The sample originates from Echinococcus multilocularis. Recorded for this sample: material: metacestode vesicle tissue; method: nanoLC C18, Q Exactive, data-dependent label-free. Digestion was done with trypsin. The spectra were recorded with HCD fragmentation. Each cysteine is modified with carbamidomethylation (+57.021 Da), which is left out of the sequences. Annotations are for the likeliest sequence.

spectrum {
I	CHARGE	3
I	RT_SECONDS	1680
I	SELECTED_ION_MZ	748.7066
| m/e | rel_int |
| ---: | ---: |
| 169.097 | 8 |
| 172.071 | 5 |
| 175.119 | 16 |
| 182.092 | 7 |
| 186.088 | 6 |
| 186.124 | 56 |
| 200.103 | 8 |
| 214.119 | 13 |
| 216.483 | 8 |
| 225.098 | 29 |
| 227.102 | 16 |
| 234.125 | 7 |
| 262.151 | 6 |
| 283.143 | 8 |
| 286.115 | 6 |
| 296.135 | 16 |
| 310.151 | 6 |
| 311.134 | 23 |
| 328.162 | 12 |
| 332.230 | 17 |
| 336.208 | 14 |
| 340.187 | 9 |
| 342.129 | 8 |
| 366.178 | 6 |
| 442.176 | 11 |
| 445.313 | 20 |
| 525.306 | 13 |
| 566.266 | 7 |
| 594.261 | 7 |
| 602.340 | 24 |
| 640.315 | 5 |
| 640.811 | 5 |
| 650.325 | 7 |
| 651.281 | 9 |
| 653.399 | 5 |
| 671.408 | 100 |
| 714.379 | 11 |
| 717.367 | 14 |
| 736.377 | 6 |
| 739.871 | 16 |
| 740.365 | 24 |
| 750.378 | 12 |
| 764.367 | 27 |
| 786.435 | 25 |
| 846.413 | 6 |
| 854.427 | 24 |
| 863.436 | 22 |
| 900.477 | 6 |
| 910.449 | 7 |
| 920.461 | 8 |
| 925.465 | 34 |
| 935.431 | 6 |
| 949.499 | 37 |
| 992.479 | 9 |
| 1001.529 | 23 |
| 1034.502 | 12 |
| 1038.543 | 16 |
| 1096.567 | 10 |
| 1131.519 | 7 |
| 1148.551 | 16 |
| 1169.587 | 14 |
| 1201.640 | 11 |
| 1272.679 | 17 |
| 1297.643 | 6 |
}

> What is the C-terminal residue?
It is lysine (K).

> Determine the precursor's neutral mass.
From (m/z − 1.00728) × 3 we get 2243.098 Da.

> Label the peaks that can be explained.
332.230 → y(3) +GKK
445.313 → y(4) +L
671.408 → y(6) +PE
336.208 → y(6)++
786.435 → y(7) +D
949.499 → y(8) +Y
1096.567 → y(9) +F
214.119 → b(2) +NV
594.261 → b(5) +ENH
651.281 → b(6) +G
764.367 → b(7) +L
863.436 → b(8) +V
920.461 → b(9) +G
1034.502 → b(10) +N
1148.551 → b(11) +N
653.399 → y(6)-H2O
846.413 → b(8)-NH3
1131.519 → b(11)-NH3
566.266 → b(11)-NH3++
186.124 → a(2)
736.377 → a(7)
172.071 → int(GN)
227.102 → int(PE)
286.115 → int(GNN)
340.187 → int(PEL)
342.129 → int(DPE)
525.306 → int(PELGK)

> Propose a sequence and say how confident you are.
NVENHGLVGNNFYDPELGKK
How sure: 0.98

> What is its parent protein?
Ectonucleotide pyrophosphatase:phosphodiesterase (EmuJ_001136200, A0A068YFN7), residues 83 to 102 (other genes whose proteins hold it: 2).

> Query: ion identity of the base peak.
What appears at m/z 671.408 is y(6), namely the last 6 residues (PELGKK), charge 1+.

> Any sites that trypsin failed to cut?
Yes, 1; the enzyme did not cut after K19.